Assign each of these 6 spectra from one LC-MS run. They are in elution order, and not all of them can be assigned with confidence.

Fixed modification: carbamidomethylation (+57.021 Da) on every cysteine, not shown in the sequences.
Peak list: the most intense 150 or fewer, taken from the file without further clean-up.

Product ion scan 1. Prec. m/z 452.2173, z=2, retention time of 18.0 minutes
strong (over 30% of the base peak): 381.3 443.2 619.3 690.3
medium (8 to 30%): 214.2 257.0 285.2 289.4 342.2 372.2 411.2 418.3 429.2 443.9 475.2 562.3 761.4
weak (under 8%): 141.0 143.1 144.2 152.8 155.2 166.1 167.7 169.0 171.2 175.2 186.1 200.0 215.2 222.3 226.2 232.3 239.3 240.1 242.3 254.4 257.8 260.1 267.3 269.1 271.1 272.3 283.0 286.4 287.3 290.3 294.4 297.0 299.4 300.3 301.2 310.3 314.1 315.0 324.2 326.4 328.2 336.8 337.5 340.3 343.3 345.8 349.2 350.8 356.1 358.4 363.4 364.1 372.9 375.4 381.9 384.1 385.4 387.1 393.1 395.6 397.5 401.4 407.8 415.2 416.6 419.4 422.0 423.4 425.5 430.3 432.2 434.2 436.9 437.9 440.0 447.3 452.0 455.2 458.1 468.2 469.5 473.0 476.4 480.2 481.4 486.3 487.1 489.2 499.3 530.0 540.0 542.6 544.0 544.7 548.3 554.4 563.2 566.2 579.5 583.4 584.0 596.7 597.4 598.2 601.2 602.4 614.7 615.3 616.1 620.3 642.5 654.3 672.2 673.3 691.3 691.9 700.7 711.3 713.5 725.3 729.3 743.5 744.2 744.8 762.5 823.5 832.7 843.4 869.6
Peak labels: 619.3 = y7; 443.2 = precursor-H2O++; 381.3 = y9++; 690.3 = y8; 475.2 = y5; 562.3 = y6; 761.4 = y9; 285.2 = b4; 214.2 = b3; 429.2 = b6; 342.2 = b5; 411.2 = b6-H2O; 372.2 = y9-H2O++; 418.3 = y4; 289.4 = y3; 601.2 = y7-H2O; 620.3 = y7 M+1; 143.1 = b2; 615.3 = b8; 416.6 = y10++; 486.3 = b7; 597.4 = b8-H2O; 691.3 = y8 M+1; 468.2 = b7-H2O; 762.5 = y9 M+1; 563.2 = y6 M+1; 476.4 = y5 M+1; 602.4 = y7-H2O M+1; 430.3 = b6 M+1; 616.1 = b8 M+1; 598.2 = b8-H2O M+1; 419.4 = y4 M+1; 487.1 = b7 M+1
Peptide call: AAAAGSGEGGR, probability 99%
Monoisotopic mass: 902.4206 Da | Protein match: Major ampullate spidroin 3B variant 1 (MaSp3B1, A0A8X6QY90) | Organism: Nephila pilipes | Cleavage: one end was not made by the enzyme

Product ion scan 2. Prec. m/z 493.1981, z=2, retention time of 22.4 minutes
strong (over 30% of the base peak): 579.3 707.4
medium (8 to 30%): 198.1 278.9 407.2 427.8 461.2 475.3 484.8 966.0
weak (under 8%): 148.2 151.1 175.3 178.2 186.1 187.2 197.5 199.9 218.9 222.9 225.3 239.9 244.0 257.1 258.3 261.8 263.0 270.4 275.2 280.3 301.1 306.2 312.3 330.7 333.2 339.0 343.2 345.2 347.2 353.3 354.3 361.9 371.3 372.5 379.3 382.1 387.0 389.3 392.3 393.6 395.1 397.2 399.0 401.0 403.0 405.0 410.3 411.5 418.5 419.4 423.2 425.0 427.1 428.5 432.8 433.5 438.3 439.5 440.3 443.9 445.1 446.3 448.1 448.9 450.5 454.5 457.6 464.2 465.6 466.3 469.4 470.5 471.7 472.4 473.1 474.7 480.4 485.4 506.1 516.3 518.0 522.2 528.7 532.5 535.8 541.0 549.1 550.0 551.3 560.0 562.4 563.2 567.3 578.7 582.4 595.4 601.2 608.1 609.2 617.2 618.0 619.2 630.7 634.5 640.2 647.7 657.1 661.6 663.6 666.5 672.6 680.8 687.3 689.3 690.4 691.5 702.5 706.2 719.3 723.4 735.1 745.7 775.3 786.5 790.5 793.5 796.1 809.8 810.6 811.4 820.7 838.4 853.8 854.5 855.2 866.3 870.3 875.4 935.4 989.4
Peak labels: 707.4 = y6; 579.3 = y5; 407.2 = b3 or y3; 278.9 = b2; 427.8 = y7++; 522.2 = y4; 690.4 = y6-NH3; 854.5 = y7; 306.2 = y2; 354.3 = y6++; 811.4 = b7; 689.3 = y6-H2O; 464.2 = b4; 175.3 = y1; 446.3 = b4-H2O; 691.5 = y6-NH3 M+1
Peptide call: MM[Oxidation]QGDTMR, probability 85%; alternatively M[Oxidation]MQGDTMR, probability 10%
Monoisotopic mass: 984.3827 Da | Protein match: Major ampullate spidroin 3C variant 1 (MaSp3C1, A0A8X6USJ2) | Residues: 27-34 | Organism: Nephila pilipes | Cleavage: one end was not made by the enzyme

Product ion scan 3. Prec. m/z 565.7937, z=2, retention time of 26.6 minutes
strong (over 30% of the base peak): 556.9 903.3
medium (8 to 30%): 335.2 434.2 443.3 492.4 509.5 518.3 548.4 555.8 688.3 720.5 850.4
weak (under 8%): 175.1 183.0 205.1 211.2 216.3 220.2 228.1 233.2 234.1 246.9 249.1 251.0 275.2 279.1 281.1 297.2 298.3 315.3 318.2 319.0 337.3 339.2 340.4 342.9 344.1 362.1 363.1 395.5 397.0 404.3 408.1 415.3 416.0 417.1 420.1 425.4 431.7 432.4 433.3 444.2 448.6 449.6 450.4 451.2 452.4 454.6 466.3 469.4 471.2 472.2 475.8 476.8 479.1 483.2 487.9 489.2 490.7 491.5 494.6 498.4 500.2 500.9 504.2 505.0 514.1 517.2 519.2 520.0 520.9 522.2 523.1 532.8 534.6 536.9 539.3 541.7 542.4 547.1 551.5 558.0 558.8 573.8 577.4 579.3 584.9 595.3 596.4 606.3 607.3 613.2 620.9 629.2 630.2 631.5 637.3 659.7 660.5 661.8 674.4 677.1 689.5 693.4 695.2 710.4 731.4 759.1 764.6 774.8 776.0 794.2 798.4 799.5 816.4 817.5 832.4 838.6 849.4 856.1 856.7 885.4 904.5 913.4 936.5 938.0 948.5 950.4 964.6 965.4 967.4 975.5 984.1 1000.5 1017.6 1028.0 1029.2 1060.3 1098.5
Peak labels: 556.9 = precursor-H2O++; 903.3 = y9; 688.3 = y7; 518.3 = y5; 443.3 = b4; 509.5 = y10++; 816.4 = y8; 228.1 = b2; 452.4 = y9++; 904.5 = y9 M+1; 404.3 = y4; 315.3 = b3; 631.5 = y6; 275.2 = y3; 1017.6 = y10; 483.2 = b5-NH3; 967.4 = b10-NH3; 211.2 = b2-NH3; 689.5 = y7 M+1; 519.2 = y5 M+1; 444.2 = b4 M+1; 817.5 = y8 M+1
Peptide call: INSQGINEGAK, probability 99%
Monoisotopic mass: 1129.5728 Da | Protein match: Major ampullate spidroin 3C variant 1 (MaSp3C1, A0A8X6USJ2) | Residues: 45-55 | Organism: Nephila pilipes | Cleavage: one end was not made by the enzyme

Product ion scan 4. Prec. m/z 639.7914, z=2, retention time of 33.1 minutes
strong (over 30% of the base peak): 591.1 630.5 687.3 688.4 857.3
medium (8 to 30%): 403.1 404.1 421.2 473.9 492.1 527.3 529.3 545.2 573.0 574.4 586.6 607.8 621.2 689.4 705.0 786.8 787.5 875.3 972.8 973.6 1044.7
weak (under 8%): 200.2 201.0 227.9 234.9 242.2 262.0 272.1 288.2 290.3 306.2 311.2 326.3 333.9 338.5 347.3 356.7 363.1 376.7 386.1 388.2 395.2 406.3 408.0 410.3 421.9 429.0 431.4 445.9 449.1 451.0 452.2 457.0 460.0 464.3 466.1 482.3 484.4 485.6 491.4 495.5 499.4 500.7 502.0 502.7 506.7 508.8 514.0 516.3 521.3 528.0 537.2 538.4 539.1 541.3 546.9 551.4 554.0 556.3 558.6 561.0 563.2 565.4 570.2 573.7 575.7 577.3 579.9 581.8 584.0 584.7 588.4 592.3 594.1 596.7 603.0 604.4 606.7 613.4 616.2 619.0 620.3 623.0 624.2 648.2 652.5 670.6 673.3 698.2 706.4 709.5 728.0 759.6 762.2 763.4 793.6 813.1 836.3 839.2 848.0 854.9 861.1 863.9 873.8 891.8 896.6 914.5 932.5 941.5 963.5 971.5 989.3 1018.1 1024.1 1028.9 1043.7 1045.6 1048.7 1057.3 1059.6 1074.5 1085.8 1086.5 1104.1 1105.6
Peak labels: 688.4 = y8; 630.5 = precursor-H2O++; 687.3 = b8-H2O; 591.1 = b6; 857.3 = b10-H2O; 875.3 = b10; 1044.7 = y12; 787.5 = y9; 404.1 = y4; 492.1 = b5; 403.1 = b4-H2O; 574.4 = y6; 421.2 = b4; 973.6 = y11; 689.4 = y8 M+1; 290.3 = y2; 592.3 = b6 M+1; 464.3 = a5; 347.3 = y3; 563.2 = a6; 932.5 = b11; 1045.6 = y12 M+1; 306.2 = b3; 971.5 = b12-H2O; 1086.5 = b13-H2O
Peptide call: SM[Oxidation]ADAVGGGLGGN[Deamidated]R, probability 95%
Monoisotopic mass: 1277.5670 Da | Protein match: Uncharacterized protein (NPIL_72661, A0A8X6MMH5) | Residues: 762-775 | Organism: Nephila pilipes

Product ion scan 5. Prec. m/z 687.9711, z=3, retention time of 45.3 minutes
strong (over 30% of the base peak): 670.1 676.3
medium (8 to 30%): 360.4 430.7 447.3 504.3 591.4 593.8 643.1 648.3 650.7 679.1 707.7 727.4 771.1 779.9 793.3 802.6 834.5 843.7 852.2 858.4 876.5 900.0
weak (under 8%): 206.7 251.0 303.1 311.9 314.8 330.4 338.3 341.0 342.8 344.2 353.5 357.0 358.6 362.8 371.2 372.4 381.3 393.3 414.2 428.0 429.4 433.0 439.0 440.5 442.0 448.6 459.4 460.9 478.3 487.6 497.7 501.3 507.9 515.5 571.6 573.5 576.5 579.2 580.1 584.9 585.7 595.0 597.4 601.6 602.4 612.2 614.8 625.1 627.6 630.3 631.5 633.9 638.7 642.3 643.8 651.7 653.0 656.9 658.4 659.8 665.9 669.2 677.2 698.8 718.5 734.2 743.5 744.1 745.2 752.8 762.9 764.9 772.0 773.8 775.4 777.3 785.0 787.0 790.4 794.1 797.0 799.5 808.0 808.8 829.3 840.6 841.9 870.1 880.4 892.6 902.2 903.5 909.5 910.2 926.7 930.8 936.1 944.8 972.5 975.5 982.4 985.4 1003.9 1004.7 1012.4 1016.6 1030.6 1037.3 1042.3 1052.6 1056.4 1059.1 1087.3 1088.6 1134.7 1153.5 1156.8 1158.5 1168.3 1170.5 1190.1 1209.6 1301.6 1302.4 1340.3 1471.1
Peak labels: 648.3 = y8; 504.3 = y6; 852.2 = b19++; 591.4 = y7; 771.1 = b17-H2O++; 900.0 = b21-H2O++; 858.4 = b9; 727.4 = b16-H2O++ or b7-NH3; 793.3 = y19-H2O++; 707.7 = b15++ or y17-H2O++; 802.6 = y19++; 593.8 = b13++ or y14-H2O++; 876.5 = y10; 779.9 = b17++; 447.3 = y5; 360.4 = y4; 659.8 = y16++; 975.5 = y11; 1030.6 = b11; 880.4 = b20++; 381.3 = y9++; 630.3 = b6
Peptide call: GWNTGNNGGGN[Deamidated]GVDLGSGSGGAR, probability 70%; alternatively GWNTGNN[Deamidated]GGGNGVDLGSGSGGAR, probability 20%
Protein match: Uncharacterized protein (NPIL_72661, A0A8X6MMH5) | Residues: 413-435 | Organism: Nephila pilipes

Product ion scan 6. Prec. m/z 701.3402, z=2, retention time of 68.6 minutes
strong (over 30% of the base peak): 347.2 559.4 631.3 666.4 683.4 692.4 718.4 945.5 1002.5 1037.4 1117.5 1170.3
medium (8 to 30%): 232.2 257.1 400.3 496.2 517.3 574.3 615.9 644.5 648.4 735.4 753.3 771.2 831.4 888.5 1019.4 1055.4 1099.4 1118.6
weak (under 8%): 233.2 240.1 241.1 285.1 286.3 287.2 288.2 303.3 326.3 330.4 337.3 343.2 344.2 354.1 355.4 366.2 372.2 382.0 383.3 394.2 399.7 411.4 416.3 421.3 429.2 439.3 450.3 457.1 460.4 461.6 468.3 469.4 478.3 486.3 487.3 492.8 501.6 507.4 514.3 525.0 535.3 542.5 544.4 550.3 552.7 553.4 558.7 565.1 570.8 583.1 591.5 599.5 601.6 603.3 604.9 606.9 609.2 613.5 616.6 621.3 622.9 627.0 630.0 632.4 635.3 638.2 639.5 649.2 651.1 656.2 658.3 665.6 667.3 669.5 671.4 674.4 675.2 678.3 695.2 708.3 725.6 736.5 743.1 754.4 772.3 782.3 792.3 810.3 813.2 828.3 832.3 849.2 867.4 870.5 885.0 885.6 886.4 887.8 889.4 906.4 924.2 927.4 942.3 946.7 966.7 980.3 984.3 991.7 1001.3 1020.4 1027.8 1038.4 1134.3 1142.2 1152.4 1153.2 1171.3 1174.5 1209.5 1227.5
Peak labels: 718.4 = y8; 1117.5 = y13; 1002.5 = y12; 692.4 = precursor-H2O++; 631.3 = y7; 347.2 = y3; 559.4 = y13++; 1037.4 = b14-H2O; 945.5 = y11; 666.4 = b9-H2O; 1055.4 = b14; 232.2 = y2; 644.5 = y15++; 574.3 = y6; 888.5 = y10; 753.3 = b10-H2O; 1118.6 = y13 M+1; 400.3 = b5; 615.9 = y14++; 257.1 = a4; 517.3 = y5; 831.4 = y9; 496.2 = b7-H2O; 1152.4 = b15-H2O; 439.3 = b6-H2O; 372.2 = a5; 867.4 = b12-H2O; 810.3 = b11-H2O; 942.3 = b13; 1227.5 = b16; 632.4 = y7 M+1; 429.2 = a6; 514.3 = b7; 1209.5 = b16-H2O; 828.3 = b11; 889.4 = y10 M+1; 832.3 = y9 M+1
Peptide call: GGGLN[Deamidated]GGGLSGGGLN[Deamidated]GR, probability 99%
Monoisotopic mass: 1400.6644 Da | Protein match: Uncharacterized protein (NPIL_72661, A0A8X6MMH5) | Residues: 125-141 | Organism: Nephila pilipes

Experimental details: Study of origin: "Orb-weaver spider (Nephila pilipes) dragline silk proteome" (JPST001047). Origin (species): Nephila pilipes. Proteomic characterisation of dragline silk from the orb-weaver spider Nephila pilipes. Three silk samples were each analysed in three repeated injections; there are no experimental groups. The sample: material: dragline silk. Protease used: trypsin. Instrument of acquisition: LTQ Orbitrap. Low-resolution MS/MS; allow 0.5 m/z on fragment masses.